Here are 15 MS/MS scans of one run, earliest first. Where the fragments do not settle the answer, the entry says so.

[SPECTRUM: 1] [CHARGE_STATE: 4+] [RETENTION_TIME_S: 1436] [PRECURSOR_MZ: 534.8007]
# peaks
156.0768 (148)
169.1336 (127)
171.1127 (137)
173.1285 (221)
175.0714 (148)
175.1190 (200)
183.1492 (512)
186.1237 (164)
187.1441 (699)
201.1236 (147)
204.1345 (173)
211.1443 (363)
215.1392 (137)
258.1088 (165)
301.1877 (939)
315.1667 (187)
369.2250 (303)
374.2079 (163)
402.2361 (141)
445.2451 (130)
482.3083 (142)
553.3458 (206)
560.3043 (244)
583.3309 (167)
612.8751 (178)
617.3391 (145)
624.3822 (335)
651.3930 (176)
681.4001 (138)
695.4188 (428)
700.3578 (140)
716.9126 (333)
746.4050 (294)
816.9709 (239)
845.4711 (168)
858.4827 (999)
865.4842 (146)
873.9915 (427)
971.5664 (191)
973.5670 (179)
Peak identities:
  204.13 y2 +GK
  301.19 y3 +P
  402.24 y4 +T
  560.30 y6 +SA
  746.41 y8 +SV
  845.47 y9 +V
  973.57 y10 +K
  651.39 y13^2+ +TVK
  716.91 y14^2+ +M
  816.97 y16^2+ +SL
  873.99 y17^2+ +N
  175.07 b2 +SS
  186.12 y2-H2O
  865.48 y17-NH3^2+
  258.11 b3-H2O
  173.13 int SL-CO
  187.14 int TI-CO
  201.12 int SL
  215.14 int TI
  315.17 int INS
  445.25 int LMTV
Best candidate: SSTINSLMTVKKVSVSATPGK via the M+1 peak
Probability: 99%
Next best: none close
Chemical formula: C91H163N25O31S
Calculated monoisotopic mass: 2134.1668 Da
Explained intensity: 52%
Backbone bonds with an ion: 12 of 20
Residues the ladder does not order: T3-I4, S6-L7, T9-K11, S14-V15, S16-A17, G20-K21

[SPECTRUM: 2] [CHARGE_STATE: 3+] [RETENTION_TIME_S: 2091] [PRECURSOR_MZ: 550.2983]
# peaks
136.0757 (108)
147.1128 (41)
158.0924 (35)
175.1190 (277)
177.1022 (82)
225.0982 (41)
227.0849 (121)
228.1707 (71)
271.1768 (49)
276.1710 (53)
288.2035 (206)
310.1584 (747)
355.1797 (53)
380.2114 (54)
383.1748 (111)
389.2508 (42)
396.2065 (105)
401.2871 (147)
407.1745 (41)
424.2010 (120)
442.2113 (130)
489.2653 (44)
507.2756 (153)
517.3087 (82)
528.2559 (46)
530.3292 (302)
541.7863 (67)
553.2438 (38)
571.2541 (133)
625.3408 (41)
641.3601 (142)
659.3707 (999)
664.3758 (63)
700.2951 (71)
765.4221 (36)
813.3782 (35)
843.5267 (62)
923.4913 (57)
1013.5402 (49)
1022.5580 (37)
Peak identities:
  175.12 y1 +R
  288.20 y2 +I
  389.25 y3 +T
  517.31 y4 +Q
  664.38 y5 +F
  765.42 y6 +T
  923.49 y8 +GT
  1022.56 y9 +V
  528.26 b4
  158.09 y1-NH3
  271.18 y2-NH3
  177.10 a1
  276.17 a2
Best candidate: [Carbamidomethyl]-FVSHVVGTTFQTIR
Probability: 65%
Next best: FVSH[Carbamidomethyl]VVGTTFQTIR [5%]; other [30%]
The peaks do not settle the modification site.

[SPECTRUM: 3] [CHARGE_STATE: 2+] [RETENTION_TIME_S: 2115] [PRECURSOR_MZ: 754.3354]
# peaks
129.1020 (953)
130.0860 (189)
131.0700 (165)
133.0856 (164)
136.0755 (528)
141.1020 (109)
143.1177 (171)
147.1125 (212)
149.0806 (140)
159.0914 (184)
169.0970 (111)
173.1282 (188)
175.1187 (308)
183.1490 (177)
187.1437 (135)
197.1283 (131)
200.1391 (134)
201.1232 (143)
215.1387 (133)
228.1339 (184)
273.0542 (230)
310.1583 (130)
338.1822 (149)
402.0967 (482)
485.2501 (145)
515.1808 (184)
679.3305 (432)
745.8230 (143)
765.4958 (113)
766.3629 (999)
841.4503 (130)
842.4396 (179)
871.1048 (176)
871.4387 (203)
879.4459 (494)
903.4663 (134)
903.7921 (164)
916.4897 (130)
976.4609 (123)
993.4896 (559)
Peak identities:
  175.12 y1 +R
  338.18 y2 +Y
  485.25 y3 +F
  679.33 y5 +GH
  766.36 y6 +S
  879.45 y7 +L
  993.49 y8 +N
  273.05 b2 +C[Pyro-carbamidomethyl]E
  402.10 b3 +E
  515.18 b4 +L
  976.46 y8-NH3
  745.82 parent-NH3^2+
  173.13 int LS-CO
  200.14 int LN-CO
  201.12 int LS
  228.13 int LN
  136.08 immonium Y
Best candidate: C[Pyro-carbamidomethyl]EELNLSGHFYR
Probability: 75%
Next best: other [25%]

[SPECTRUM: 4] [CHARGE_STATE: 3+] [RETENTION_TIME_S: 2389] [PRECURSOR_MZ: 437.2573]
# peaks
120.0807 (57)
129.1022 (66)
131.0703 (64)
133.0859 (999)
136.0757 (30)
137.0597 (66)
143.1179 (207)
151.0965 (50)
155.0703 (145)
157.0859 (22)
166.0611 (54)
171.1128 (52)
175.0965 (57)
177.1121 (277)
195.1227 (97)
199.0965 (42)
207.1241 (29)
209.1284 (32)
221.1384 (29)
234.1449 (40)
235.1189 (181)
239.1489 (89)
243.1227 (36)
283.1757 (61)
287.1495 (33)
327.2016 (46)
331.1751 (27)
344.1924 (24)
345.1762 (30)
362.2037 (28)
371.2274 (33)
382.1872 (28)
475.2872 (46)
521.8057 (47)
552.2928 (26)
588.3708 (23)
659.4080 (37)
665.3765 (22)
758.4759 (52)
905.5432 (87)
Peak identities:
  234.14 y2 +SK
  362.20 y3 +Q
  475.29 y4 +L
  588.37 y5 +L
  659.41 y6 +A
  758.48 y7 +V
  905.54 y8 +F
  521.81 y9^2+ +H
  171.11 b2 +AV
  552.29 b5 +PHF
  129.10 y1-H2O
  344.19 y3-H2O
  345.18 y3-NH3
  371.23 y7-NH3^2+
  143.12 a2
  382.19 int PHF
  665.38 int PHFVAL
  120.08 immonium F
Best candidate: AVPHFVALLQSK
Probability: 99%
Next best: none close
Chemical formula: C62H100N16O15
Calculated monoisotopic mass: 1308.7554 Da
Explained intensity: 27%
Backbone bonds with an ion: 9 of 11
Residues the ladder does not order: A1-V2, S11-K12

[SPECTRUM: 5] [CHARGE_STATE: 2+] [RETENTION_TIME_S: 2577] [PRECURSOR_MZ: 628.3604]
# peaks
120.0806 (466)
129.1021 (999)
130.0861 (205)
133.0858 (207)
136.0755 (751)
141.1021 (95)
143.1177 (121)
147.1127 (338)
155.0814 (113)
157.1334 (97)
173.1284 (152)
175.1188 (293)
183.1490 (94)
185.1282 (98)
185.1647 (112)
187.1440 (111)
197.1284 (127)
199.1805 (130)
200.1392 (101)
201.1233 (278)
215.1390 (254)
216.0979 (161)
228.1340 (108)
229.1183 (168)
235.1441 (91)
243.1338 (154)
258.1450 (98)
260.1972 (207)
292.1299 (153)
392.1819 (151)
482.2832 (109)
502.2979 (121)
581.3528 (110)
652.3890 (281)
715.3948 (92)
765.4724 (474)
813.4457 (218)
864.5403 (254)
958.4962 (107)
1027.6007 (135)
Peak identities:
  175.12 y1 +R
  482.28 y4 +HGI
  581.35 y5 +V
  652.39 y6 +A
  765.47 y7 +I
  864.54 y8 +V
  1027.60 y9 +Y
  229.12 b2 +N[Deamidated]L
  392.18 b3 +Y
  201.12 a2
  136.08 immonium Y
Best candidate: N[Deamidated]LYVIAVHGIR
Probability: 95%
Next best: none close
Chemical formula: C58H94N16O15
Calculated monoisotopic mass: 1254.7085 Da
Explained intensity: 36%
Backbone bonds with an ion: 7 of 10
Residues the ladder does not order: N1-L2, H8-I10

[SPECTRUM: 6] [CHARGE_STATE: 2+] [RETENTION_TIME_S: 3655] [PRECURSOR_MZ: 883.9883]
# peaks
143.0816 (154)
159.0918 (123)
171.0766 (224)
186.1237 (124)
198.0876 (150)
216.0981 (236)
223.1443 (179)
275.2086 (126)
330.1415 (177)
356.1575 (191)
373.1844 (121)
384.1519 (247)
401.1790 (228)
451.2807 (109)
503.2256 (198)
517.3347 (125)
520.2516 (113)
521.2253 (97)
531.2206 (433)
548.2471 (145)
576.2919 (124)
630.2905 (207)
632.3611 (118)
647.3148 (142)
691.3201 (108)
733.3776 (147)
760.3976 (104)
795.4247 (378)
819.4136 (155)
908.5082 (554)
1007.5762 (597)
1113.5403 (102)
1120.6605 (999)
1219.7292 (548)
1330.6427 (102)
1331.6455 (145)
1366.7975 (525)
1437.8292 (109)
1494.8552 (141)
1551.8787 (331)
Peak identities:
  275.21 y2 +KK
  517.33 y4 +EI
  632.36 y5 +D
  795.42 y6 +Y
  908.51 y7 +L
  1007.58 y8 +V
  1120.66 y9 +L
  1219.73 y10 +V
  1366.80 y11 +F
  1437.83 y12 +A
  1494.86 y13 +G
  1551.88 y14 +G
  216.10 b2 +[Carbamidomethyl]-GT
  330.14 b4 +GG
  401.18 b5 +A
  548.25 b6 +F
  647.31 b7 +V
  760.40 b8 +L
  198.09 b2-H2O
  373.18 a5
  520.25 a6
  521.23 int LYDE
Best candidate: [Carbamidomethyl]-GTGGAFVLVLYDEIKK
Probability: 55%
Next best: other [45%]

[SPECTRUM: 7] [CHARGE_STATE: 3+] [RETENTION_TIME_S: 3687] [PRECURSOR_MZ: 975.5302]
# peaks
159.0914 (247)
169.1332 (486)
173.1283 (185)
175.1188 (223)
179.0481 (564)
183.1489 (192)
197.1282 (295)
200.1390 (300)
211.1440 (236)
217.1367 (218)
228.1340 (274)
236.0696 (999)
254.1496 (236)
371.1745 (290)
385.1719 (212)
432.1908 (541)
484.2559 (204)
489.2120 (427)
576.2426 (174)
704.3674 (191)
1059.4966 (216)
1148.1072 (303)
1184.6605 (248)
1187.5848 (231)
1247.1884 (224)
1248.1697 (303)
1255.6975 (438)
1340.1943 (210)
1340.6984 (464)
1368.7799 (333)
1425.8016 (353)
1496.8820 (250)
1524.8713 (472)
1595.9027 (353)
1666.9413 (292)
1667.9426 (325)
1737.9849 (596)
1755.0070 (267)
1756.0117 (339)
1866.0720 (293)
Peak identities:
  179.05 y1 +C[Carbamidomethyl]
  236.07 y2 +G
  432.19 y4 +PV
  489.21 y5 +G
  576.24 y6 +S
  1059.50 y10
  1187.58 y11 +K
  1184.66 b11
  1255.70 b12 +A
  1368.78 b13 +L
  1425.80 b14 +G
  1524.87 b15 +V
  1595.90 b16 +A
  1666.94 b17 +A
  1737.98 b18 +A
  1866.07 b19 +K
  1247.19 b25^2+
  385.17 b4-H2O
  1496.88 a15
  169.13 int PV-CO
  183.15 int PI-CO
  197.13 int PV
  200.14 int AK
  211.14 int PI
  228.13 int NL
  254.15 int GPV
  371.17 int PIC[Carbamidomethyl]
  484.26 int PIC[Carbamidomethyl]L
  1667.94 b17 M+1
Best candidate: VDSTVVNLRSIALGVAAAKPIC[Carbamidomethyl]LSGPVGC[Carbamidomethyl]
Probability: 99%
Next best: none close
Chemical formula: C126H218N36O39S2
Calculated monoisotopic mass: 2923.5623 Da
Explained intensity: 77%
Backbone bonds with an ion: 14 of 28
Residues the ladder does not order: V1-I11, P20-L23, P26-V27

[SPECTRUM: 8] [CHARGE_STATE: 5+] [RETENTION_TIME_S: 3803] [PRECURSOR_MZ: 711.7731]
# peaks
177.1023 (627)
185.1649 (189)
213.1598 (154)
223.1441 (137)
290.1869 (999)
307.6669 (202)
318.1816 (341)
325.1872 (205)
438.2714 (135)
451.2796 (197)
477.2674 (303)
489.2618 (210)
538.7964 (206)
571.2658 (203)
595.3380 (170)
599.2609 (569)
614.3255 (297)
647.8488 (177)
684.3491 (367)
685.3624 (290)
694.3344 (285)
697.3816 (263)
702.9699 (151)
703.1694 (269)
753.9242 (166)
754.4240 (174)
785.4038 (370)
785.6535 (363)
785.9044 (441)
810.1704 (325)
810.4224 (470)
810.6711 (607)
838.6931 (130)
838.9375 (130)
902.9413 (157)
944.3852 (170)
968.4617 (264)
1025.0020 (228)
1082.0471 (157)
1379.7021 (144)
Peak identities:
  477.27 y5
  614.33 y6 +H
  307.67 y6^2+
  685.36 y7 +A
  902.94 y16^2+
  968.46 y17^2+ +M
  1025.00 y18^2+ +L
  318.18 b2 +[Carbamidomethyl]-FL
  647.85 b10^2+
  697.38 b11^2+ +V
  753.92 b12^2+ +L
  177.10 a1
  290.19 a2
  754.42 b12^2+ M+1
Best candidate: [Carbamidomethyl]-FLVHNVRELEVLLMQNRVYC[Carbamidomethyl]GEIAHGVSSK
Probability: 35%
Next best: other [65%]

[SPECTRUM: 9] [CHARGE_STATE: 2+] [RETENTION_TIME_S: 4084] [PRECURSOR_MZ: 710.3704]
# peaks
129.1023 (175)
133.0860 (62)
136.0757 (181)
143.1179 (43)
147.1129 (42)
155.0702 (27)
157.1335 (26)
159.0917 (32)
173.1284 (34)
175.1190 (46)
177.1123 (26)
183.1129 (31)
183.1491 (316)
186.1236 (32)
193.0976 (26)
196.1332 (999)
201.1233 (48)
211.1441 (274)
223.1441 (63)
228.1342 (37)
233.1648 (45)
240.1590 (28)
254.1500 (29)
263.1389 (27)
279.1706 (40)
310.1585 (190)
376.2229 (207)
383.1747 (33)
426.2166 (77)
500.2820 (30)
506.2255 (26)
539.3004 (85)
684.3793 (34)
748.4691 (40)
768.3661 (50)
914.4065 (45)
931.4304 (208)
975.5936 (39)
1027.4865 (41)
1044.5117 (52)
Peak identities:
  279.17 y2 +IF
  376.22 y3 +P
  426.22 b2 +AK[Biotin]
  539.30 b3 +I
  768.37 b5 +DN
  931.43 b6 +Y
  1044.51 b7 +I
  914.41 b6-NH3
  1027.49 b7-NH3
  506.23 int IDNY
  136.08 immonium Y
Best candidate: AK[Biotin]IDNYIPIF
Probability: 90%
Next best: none close
Chemical formula: C68H102N14O17S
Calculated monoisotopic mass: 1418.7268 Da
Explained intensity: 26%
Backbone bonds with an ion: 6 of 9
Residues the ladder does not order: A1-K2, D4-N5, I9-F10

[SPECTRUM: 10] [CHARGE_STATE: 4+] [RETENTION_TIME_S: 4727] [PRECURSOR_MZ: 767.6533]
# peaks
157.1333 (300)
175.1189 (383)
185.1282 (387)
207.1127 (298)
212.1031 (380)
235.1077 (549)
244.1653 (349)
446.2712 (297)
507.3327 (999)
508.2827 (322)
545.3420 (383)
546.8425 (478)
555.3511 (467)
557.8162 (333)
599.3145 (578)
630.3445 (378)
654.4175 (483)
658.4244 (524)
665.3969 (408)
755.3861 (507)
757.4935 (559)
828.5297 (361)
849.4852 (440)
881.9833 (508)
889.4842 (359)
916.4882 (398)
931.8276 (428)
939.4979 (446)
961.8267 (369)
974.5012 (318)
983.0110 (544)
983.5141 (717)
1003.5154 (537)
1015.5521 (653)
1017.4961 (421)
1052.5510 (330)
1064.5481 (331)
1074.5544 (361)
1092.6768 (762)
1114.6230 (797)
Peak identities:
  175.12 y1 +R
  665.40 y5
  849.49 y7 +PS
  881.98 y15^2+
  983.01 y17^2+ +SD
  1064.55 y18^2+ +Y
  185.13 b2 +AL
  939.50 b9
  1052.55 b19^2+
  974.50 y17-NH3^2+
  157.13 a2
  983.51 y17^2+ M+1
Best candidate: ALPPAVWGFYSDGC[Carbamidomethyl]SIRLLNPSTYLIR via the M+1 peak
Probability: 90%
Next best: none close
Chemical formula: C142H216N36O38S
Calculated monoisotopic mass: 3065.5797 Da
Explained intensity: 28%
Backbone bonds with an ion: 8 of 26
Residues the ladder does not order: A1-L2, P3-F9, S11-D12, G13-L19, P21-S22, T23-I26

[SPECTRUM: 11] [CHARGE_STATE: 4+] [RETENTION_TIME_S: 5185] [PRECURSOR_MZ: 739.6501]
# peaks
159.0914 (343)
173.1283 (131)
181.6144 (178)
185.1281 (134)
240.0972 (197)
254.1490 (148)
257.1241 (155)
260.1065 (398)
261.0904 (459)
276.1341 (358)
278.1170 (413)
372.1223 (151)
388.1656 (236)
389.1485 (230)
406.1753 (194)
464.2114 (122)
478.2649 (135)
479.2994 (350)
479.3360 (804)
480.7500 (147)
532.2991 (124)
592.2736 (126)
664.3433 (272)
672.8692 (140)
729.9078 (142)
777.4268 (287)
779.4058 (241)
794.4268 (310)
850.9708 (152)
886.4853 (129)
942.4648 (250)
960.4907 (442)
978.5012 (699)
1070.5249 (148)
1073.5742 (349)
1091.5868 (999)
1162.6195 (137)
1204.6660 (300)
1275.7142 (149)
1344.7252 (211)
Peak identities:
  779.41 y6
  942.46 y7 +Y
  1070.52 y8 +Q
  729.91 b13^2+
  794.43 b14^2+ +E
  850.97 b15^2+ +L
  886.49 b16^2+ +A
Best candidate: TLHQIPERAAVIEELALQYFENLTR via the M+1 peak
Probability: 90%
Next best: none close
Chemical formula: C133H212N36O40
Calculated monoisotopic mass: 2953.5662 Da
Explained intensity: 13%
Backbone bonds with an ion: 7 of 24
Residues the ladder does not order: T1-E13, F20-R25

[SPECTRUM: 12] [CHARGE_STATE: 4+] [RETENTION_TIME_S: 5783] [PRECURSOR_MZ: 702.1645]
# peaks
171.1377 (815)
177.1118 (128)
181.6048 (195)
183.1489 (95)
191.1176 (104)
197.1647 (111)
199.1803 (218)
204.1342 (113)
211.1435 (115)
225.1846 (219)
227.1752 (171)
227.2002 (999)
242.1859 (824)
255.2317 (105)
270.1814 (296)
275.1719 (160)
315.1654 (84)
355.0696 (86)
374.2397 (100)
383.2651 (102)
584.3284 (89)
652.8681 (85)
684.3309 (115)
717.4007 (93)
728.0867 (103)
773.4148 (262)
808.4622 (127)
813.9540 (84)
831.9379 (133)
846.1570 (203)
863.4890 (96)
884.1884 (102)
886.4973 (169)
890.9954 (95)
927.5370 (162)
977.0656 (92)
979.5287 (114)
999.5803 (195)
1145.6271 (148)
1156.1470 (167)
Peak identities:
  204.13 y2 +GK
  275.17 y3 +A
  374.24 y4 +V
  773.41 y8
  886.50 y9 +L
  999.58 y10 +L
  813.95 y15^2+
  863.49 y16^2+ +V
  927.54 y17^2+ +K
  977.07 y18^2+ +V
  808.46 y22^3+
  846.16 y23^3+ +L
  270.18 b2 +[Carbamidomethyl]-VL
  383.27 b3 +L
  242.19 a2
Best candidate: [Carbamidomethyl]-VLLLEEVVKVIQEEKLLANVDVAGK
Probability: 60%
Next best: other [40%]

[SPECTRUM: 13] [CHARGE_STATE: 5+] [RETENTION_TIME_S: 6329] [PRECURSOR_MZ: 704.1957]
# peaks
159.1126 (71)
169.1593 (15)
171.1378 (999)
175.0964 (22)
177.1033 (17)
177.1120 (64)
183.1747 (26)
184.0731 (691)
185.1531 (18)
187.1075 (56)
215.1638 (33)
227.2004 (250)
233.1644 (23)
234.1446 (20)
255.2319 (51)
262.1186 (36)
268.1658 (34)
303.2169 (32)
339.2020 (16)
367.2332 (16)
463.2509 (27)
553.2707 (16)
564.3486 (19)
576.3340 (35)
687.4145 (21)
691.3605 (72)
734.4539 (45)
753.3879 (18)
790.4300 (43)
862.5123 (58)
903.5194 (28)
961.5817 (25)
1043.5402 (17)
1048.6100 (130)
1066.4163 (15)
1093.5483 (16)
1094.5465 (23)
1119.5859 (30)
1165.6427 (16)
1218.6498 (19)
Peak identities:
  234.14 y2 +SK
  463.25 y5 +SAA
  576.33 y6 +L
  691.36 y7 +D
  790.43 y8 +V
  903.52 y9 +I
  1119.59 y11 +SE
  1218.65 y12 +V
  187.11 b2 +SV
  159.11 a2
Best candidate: SVAPVAVFIEASETDLKLIKSVVSEIVDLSAASK via the M+1 peak
Probability: 90%
Next best: none close
Chemical formula: C158H267N37O52
Calculated monoisotopic mass: 3514.9386 Da
Explained intensity: 13%
Backbone bonds with an ion: 9 of 33
Residues the ladder does not order: S1-V2, A3-V22, S24-E25, S30-A32, S33-K34

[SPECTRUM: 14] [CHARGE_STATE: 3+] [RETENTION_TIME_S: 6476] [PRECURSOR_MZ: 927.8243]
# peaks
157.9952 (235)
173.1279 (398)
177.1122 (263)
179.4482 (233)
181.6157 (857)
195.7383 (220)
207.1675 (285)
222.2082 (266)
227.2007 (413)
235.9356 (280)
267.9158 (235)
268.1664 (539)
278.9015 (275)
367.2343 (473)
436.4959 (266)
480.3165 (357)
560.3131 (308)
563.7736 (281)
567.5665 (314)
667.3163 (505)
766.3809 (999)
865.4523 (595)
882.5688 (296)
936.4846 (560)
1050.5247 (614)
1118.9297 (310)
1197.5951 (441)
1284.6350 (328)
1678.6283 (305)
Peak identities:
  667.32 y5
  766.38 y6 +V
  865.45 y7 +V
  936.48 y8 +A
  1050.52 y9 +N
  1197.60 y10 +F
  1284.64 y11 +S
  173.13 a2
  268.17 int VPA
  367.23 int VPAV
  480.32 int PAVVL
Best candidate: TVPAVVLWQFINQSFNAVVNYTNR via the M+1 peak
Probability: 90%
Next best: none close
Chemical formula: C129H194N34O35
Calculated monoisotopic mass: 2779.4446 Da
Explained intensity: 51%
Backbone bonds with an ion: 7 of 23
Residues the ladder does not order: T1-Q13, N20-R24

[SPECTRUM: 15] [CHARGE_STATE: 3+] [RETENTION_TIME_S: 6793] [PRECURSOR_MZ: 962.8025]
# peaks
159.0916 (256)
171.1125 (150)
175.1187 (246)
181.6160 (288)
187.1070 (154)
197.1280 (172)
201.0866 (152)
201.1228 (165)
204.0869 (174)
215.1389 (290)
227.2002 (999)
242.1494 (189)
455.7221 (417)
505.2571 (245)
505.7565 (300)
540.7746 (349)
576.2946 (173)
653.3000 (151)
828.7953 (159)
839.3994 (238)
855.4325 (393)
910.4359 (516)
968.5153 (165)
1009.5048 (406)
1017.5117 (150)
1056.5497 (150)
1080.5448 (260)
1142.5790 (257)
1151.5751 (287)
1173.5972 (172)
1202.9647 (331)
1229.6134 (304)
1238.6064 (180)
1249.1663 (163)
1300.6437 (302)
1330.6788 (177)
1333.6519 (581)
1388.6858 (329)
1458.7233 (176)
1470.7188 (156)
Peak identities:
  855.43 y8
  968.52 y9 +L
  1142.58 y11 +SS
  1229.61 y12 +S
  1300.64 y13 +A
  1458.72 y15 +AS
  1330.68 y28^2+
  653.30 b6
  839.40 b8 +SV
  910.44 b9 +A
  455.72 b9^2+
  1009.50 b10 +V
  505.26 b10^2+
  1080.54 b11 +A
  540.77 b11^2+
  1151.58 b12 +A
  576.29 b12^2+
  1238.61 b13 +S
  201.12 y2-NH3
  171.11 int VA
  187.11 int VS
  242.15 int AVA
  505.76 b10^2+ M+1
Best candidate: HSTNNVSVAVAASTSASASSSLYNFAAAAK via the M+2 peak
Probability: 90%
Next best: none close
Chemical formula: C122H194N36O45
Calculated monoisotopic mass: 2883.3999 Da
Explained intensity: 56%
Backbone bonds with an ion: 14 of 29
Residues the ladder does not order: H1-S2, T3-V6, S7-V8, T14-S15, A16-S17, Y23-K30

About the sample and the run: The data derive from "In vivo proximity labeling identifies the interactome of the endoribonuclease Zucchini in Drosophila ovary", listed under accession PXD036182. The sample derives from Drosophila melanogaster. TurboID proximity labeling in Drosophila ovaries was used to map the proximal proteome of the piRNA biogenesis endoribonuclease Zucchini (Zuc). Biotinylated peptides from ovaries expressing Zuc-TurboID were compared with a control TurboID construct, here a nuclear export signal (NES) TurboID. Ovaries lysed in SDS, acetone precipitated, urea denatured, reduced, alkylated, trypsin digested; biotinylated peptides enriched on streptavidin beads and eluted with acetonitrile/TFA; label-free LC-MS/MS on Orbitrap Eclipse. The sample: material: ovary; genotype: transgenic Zucchini-TurboID; treatment: bait: Zucchini-TurboID; extract: streptavidin-enriched biotinylated peptides. Cleaved with trypsin. Instrument used: Orbitrap Eclipse. Fragmentation used: HCD.